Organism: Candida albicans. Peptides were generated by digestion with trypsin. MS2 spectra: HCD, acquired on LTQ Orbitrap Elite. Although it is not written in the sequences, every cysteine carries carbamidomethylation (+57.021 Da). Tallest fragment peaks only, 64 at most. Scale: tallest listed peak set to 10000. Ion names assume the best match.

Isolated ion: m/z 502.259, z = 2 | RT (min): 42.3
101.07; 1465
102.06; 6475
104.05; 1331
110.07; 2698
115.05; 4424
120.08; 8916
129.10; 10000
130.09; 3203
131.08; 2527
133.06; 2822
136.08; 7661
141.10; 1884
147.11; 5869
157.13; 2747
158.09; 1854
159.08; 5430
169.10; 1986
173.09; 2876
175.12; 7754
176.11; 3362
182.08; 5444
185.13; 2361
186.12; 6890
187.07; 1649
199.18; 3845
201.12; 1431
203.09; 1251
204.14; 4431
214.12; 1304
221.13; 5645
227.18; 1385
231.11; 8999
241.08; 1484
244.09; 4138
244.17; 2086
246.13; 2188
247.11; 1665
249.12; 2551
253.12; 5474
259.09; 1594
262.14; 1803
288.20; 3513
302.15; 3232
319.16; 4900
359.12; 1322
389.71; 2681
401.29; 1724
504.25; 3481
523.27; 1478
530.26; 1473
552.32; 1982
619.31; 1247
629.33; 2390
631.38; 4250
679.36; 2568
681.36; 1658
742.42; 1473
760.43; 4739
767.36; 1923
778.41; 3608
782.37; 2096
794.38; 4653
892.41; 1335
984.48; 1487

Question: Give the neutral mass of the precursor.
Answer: 1002.503 Da = 2 × (m/z − 1.00728).

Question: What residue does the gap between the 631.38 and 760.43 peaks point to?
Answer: The spacing comes out at 129.05. That corresponds to glutamate (E), residue mass 129.04.

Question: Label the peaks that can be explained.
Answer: 175.12 = y1 +R, 288.20 = y2 +L, 401.29 = y3 +I, 631.38 = y5 +ET, 760.43 = y6 +E, 115.05 = b2 +GG, 244.09 = b3 +E, 158.09 = y1-17, 742.42 = y6-18, 102.06 = E immonium

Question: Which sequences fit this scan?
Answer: GGEEETILR
Probability correct: 99%